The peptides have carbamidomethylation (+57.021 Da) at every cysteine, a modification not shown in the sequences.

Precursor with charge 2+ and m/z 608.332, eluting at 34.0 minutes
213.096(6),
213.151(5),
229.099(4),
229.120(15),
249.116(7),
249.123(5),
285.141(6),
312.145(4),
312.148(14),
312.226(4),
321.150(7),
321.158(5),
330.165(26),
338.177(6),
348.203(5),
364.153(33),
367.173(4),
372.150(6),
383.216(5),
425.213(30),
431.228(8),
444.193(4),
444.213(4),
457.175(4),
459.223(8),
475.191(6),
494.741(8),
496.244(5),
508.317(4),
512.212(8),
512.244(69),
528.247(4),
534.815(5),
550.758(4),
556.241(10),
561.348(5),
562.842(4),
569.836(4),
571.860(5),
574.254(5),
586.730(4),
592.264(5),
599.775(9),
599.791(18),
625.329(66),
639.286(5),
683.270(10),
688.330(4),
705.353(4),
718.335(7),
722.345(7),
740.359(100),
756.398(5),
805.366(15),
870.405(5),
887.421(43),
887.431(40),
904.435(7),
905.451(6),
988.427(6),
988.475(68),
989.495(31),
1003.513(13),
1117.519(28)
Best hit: LVVVSLDGEER
Estimated confidence: 90%
Other contenders: n/a
Molecular formula: C52H90N14O19
Cleavages seen: 3 of 10
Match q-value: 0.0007
Precursor neutral mass: 1214.649 Da
Order not fixed by the main ion series: L1-V3, L6-R11
Fragment annotation: 312.23 -> b3+ | 718.34 -> y6+ | 805.37 -> y7+ | 904.44 -> y8+

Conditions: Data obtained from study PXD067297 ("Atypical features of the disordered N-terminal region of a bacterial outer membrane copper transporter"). This sample is of Caulobacter vibrioides NA1000 origin. Sample details: strain: NA1000; medium: PYE. Proteins were subjected to digestion with trypsin. Instrument for these spectra: timsTOF Pro.